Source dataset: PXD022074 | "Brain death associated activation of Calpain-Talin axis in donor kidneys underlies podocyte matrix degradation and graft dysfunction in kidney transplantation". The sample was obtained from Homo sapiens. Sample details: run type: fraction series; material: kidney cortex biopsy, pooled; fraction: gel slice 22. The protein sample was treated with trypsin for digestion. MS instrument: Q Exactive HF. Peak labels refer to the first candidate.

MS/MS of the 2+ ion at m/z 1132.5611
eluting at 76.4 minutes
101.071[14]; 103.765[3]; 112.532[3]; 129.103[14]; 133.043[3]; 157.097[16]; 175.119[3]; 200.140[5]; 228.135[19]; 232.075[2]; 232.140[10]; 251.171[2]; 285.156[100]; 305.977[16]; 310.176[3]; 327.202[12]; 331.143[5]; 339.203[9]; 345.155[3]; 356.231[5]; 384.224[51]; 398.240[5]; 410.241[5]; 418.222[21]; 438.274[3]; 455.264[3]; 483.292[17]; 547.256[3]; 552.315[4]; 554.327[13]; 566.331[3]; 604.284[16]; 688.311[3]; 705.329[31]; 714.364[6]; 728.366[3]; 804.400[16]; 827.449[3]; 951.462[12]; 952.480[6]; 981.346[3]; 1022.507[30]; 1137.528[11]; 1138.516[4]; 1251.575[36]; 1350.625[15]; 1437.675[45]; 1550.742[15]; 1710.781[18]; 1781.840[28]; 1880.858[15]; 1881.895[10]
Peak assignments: 101.07 (immonium Q) | 129.10 (a2) | 133.04 (immonium C(cam)) | 157.10 (b2) | 175.12 (y1) | 200.14 (internal-VQ-CO) | 228.14 (internal-VQ) | 232.08 (internal-AC[+57.0215]) | 232.14 (y2) | 285.16 (b3) | 327.20 (internal-VQV) | 331.14 (internal-VAC[+57.0215]) | 356.23 (a4) | 384.22 (b4) | 398.24 (internal-QVVA) | 418.22 (y3) | 483.29 (b5) | 547.26 (y4) | 554.33 (b6) | 604.28 (y5) | 688.31 (y6-NH3) | 705.33 (y6) | 714.36 (b7) | 804.40 (y7) | 827.45 (b8) | 951.46 (y8) | 1022.51 (y9) | 1137.53 (y10) | 1251.58 (y11) | 1350.63 (y12) | 1437.68 (y13) | 1550.74 (y14) | 1710.78 (y15) | 1781.84 (y16)
What it could be:
- GVQVVAC[+57.0215]LSVNDAFVTGEWGR, 99%
Formula: C99H154N28O31S | Monoisotopic mass: 2263.1056 Da | Matched intensity: 86% | Cleavages seen: 19 of 20 | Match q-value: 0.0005 | Taxon: Homo sapiens | Observed mass: 2263.108 Da